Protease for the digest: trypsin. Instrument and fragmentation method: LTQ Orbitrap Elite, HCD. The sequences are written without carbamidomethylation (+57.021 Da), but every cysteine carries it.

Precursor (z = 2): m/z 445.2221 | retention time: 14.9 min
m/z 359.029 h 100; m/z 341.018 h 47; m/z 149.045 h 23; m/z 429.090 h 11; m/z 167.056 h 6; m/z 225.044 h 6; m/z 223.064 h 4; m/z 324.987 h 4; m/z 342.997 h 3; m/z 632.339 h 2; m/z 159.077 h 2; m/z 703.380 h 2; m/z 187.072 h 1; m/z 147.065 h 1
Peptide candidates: {"DAAGN[+0.9840]TALR": "35%", "DAAGNTALR[+0.9840]": "15%"}
The fragments leave the site open.
Assignments, taking the likeliest candidate: a2+ at 159.077, b2+ at 187.072, y6+ at 632.339, y7+ at 703.380